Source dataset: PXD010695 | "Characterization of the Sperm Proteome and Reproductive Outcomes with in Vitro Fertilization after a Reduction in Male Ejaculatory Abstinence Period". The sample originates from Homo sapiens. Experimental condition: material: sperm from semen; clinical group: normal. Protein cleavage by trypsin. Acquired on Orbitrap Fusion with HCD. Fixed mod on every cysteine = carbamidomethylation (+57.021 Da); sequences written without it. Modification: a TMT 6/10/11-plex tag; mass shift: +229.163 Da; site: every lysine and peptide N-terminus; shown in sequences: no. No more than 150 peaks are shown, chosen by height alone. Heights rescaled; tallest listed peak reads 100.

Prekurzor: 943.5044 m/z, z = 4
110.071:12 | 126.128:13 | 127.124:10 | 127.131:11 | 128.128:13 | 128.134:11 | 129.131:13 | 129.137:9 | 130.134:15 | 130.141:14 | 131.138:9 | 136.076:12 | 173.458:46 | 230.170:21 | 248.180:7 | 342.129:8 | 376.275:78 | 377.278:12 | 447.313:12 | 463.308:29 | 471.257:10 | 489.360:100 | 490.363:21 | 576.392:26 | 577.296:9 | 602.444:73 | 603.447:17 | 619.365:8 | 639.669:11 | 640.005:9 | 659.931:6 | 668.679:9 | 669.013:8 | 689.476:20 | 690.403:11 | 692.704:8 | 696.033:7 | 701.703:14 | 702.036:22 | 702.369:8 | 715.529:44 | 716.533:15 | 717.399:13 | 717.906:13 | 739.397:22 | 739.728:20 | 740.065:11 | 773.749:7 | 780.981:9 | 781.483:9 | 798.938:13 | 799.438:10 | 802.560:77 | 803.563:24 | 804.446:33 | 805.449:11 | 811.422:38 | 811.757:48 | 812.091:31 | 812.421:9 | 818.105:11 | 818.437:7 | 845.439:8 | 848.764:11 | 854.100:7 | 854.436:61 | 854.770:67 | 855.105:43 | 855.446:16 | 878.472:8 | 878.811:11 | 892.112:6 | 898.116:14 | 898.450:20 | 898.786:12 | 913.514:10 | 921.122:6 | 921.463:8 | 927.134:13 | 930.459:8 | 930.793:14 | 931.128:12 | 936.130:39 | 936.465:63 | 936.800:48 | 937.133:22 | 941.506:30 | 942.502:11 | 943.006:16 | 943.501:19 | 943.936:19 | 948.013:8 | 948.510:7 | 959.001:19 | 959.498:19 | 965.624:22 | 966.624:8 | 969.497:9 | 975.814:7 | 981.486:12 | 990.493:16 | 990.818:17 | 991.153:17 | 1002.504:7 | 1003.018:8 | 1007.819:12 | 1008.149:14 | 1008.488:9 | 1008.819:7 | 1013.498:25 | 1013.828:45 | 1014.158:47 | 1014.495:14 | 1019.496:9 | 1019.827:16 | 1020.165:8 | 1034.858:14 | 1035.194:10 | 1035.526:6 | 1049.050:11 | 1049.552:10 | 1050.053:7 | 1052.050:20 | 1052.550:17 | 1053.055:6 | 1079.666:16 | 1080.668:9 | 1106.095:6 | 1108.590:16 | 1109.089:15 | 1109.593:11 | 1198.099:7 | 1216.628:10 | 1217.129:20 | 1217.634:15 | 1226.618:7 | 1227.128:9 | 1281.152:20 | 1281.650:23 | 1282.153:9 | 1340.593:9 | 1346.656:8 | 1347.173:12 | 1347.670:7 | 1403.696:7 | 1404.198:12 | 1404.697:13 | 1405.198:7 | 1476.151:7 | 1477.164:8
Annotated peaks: 376.275 [y1 +K] | 489.360 [y2 +L] | 602.444 [y3 +I] | 715.529 [y4 +L] | 802.560 [y5 +S] | 965.624 [y6 +Y] | 1079.666 [y7 +N] | 619.365 [b3 +EFI] | 690.403 [b4 +A] | 804.446 [b5 +N] | 941.506 [b6 +H] | 471.257 [b6 2+] | 577.296 [b8 2+ +PD] | 959.001 [b12 2+] | 639.669 [b12 3+] | 668.679 [b13 3+ +S] | 1052.050 [b14 2+ +V] | 701.703 [b14 3+] | 1108.590 [b15 2+ +I] | 739.397 [b15 3+] | 1216.628 [b17 2+ +TD] | 811.422 [b17 3+] | 1281.152 [b18 2+ +E] | 854.436 [b18 3+] | 898.116 [b19 3+ +M] | 1403.696 [b20 2+ +N] | 936.130 [b20 3+] | 990.493 [b21 3+ +Y] | 1019.496 [b22 3+ +S] | 913.514 [a6] | 943.501 [prec 4+] | 110.071 [immonium H] | 136.076 [immonium Y] | 230.170 [cleaved tag] | 126.128 [reporter] | 127.124 [reporter] | 127.131 [reporter] | 128.128 [reporter] | 128.134 [reporter] | 129.131 [reporter] | 129.137 [reporter] | 130.134 [reporter] | 130.141 [reporter] | 131.138 [reporter] | 377.278 [y1 isotope] | 490.363 [y2 isotope] | 603.447 [y3 isotope] | 640.005 [b12 3+ isotope] | 669.013 [b13 3+ isotope] | 702.036 [b14 3+ isotope] | 702.369 [b14 3+ 2nd isotope] | 716.533 [y4 isotope] | 739.728 [b15 3+ isotope] | 740.065 [b15 3+ 2nd isotope] | 803.563 [y5 isotope] | 805.449 [b5 isotope] | 811.757 [b17 3+ isotope] | 812.091 [b17 3+ 2nd isotope] | 812.421 [b17 3+ 3rd isotope] | 854.770 [b18 3+ isotope] | 855.105 [b18 3+ 2nd isotope] | 855.446 [b18 3+ 3rd isotope] | 898.450 [b19 3+ isotope] | 898.786 [b19 3+ 2nd isotope] | 936.465 [b20 3+ isotope] | 936.800 [b20 3+ 2nd isotope] | 937.133 [b20 3+ 3rd isotope] | 942.502 [b6 isotope] | 959.498 [b12 2+ isotope] | 966.624 [y6 isotope] | 1019.827 [b22 3+ isotope] | 1020.165 [b22 3+ 2nd isotope] | 1052.550 [b14 2+ isotope] | 1053.055 [b14 2+ 2nd isotope] | 1080.668 [y7 isotope] | 1109.089 [b15 2+ isotope] | 1109.593 [b15 2+ 2nd isotope] | 1217.129 [b17 2+ isotope] | 1217.634 [b17 2+ 2nd isotope] | 1281.650 [b18 2+ isotope] | 1282.153 [b18 2+ 2nd isotope] | 1404.198 [b20 2+ isotope] | 1404.697 [b20 2+ 2nd isotope] | 1405.198 [b20 2+ 3rd isotope]
Best hit: EFIANHPDYKQDSVITDEMNYSLILK (secure)
Formula: C162[13C]12H271N36[15N]3O51S
Mass error: +1.0 ppm
Intensity explained: 69%
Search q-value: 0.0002
Protein: Glutamate--cysteine ligase catalytic subunit (GCLC, P48506)
Residues: 579-604
Observed mass: 3769.988 Da
Order not fixed by the main ion series: E1-I3, P7-D8, Y9-D12, T16-D17